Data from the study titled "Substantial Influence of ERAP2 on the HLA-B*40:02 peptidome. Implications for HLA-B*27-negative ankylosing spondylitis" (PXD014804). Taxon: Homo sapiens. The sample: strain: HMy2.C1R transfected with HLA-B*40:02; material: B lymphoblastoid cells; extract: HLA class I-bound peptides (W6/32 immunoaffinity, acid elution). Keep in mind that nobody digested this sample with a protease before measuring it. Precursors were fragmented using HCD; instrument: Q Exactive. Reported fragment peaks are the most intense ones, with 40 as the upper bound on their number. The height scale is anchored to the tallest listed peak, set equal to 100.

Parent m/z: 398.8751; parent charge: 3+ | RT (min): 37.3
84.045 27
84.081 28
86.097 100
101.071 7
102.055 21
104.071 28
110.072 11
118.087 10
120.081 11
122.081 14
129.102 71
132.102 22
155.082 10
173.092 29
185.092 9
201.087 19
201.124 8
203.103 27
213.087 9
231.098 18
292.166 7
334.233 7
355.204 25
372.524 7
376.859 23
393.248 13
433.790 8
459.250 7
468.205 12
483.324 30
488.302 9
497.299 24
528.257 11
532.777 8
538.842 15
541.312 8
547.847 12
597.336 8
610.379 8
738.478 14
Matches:
  QELDPAGHKSL (good)
PTMs: none | Formula: C51H83N15O18 | Precursor error: -0.5 ppm | Source protein: Ankyrin repeat domain-containing protein 11 (ANKRD11, Q6UB99) | Species: Homo sapiens | Observed mass: 1193.603 Da | Order not fixed by the main ion series: Q1-D4, P5-A6, G7-S10
Identified fragments: 84.045 E-H2O immonium | 84.081 K-NH3 immonium | 86.097 L/I immonium | 101.071 a1 | 102.055 E immonium | 110.072 H immonium | 132.102 y1 | 201.124 y2-H2O | 355.204 y7++ | 468.205 b4-H2O | 541.312 y5